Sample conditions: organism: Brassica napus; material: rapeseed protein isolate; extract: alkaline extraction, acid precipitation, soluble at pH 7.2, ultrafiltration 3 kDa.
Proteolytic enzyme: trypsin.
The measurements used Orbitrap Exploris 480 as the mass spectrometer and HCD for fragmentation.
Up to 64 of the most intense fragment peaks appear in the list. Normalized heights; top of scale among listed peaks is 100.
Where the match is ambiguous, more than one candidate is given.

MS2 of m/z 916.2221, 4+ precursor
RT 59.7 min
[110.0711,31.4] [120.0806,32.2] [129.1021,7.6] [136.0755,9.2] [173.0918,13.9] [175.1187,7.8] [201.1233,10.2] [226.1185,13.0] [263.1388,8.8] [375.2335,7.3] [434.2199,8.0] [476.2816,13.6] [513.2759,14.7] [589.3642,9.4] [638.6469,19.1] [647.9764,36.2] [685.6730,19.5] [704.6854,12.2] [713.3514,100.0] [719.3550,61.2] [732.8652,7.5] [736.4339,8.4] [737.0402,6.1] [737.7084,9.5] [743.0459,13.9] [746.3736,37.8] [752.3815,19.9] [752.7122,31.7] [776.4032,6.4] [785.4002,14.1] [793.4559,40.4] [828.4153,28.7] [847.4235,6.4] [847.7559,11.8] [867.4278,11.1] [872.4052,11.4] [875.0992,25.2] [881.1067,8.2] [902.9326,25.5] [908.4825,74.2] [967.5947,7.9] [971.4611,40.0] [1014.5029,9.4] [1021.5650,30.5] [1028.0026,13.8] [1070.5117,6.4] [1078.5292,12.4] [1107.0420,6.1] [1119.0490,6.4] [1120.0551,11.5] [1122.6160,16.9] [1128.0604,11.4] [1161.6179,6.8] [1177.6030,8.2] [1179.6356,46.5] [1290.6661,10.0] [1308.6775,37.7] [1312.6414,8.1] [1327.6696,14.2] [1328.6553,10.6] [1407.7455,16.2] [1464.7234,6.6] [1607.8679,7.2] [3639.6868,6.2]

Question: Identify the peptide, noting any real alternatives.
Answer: RQEVPQEFVVDHPNEHITVVEGTIDGFLTSLR
Confidence: 99%

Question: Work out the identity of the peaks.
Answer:
* 175.1187 = y1
* 375.2335 = y3
* 476.2816 = y4
* 589.3642 = y5
* 736.4339 = y6
* 793.4559 = y7
* 908.4825 = y8
* 1021.5650 = y9
* 1122.6160 = y10
* 1179.6356 = y11
* 1308.6775 = y12
* 1407.7455 = y13
* 1607.8679 = y15
* 513.2759 = b4
* 867.4278 = b7
* 434.2199 = b7++
* 1014.5029 = b8
* 1327.6696 = b11
* 1464.7234 = b12
* 732.8652 = b12++
* 902.9326 = b15++
* 971.4611 = b16++
* 647.9764 = b16+++
* 1028.0026 = b17++
* 685.6730 = b17+++
* 1078.5292 = b18++
* 719.3550 = b18+++
* 1128.0604 = b19++
* 752.3815 = b19+++
* 1177.6030 = b20++
* 785.4002 = b20+++
* 828.4153 = b21+++
* 847.4235 = b22+++
* 881.1067 = b23+++
* 1161.6179 = y11-H2O
* 1290.6661 = y12-H2O
* 1119.0490 = b19-H2O++
* 1312.6414 = b23-NH3++
* 201.1233 = int TV
* 226.1185 = int PQ
* 110.0711 = imm H
* 120.0806 = imm F
* 752.7122 = b19+++ 13C
* 847.7559 = b22+++ 13C

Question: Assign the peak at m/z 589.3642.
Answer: The peak at m/z 589.3642 comes from y5, that is, the last 5 residues (LTSLR), charge 1+.

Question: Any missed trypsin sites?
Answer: The peptide has 1, after R1.

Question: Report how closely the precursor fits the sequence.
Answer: Theoretical m/z = 916.2207, thus error = +1.5 ppm.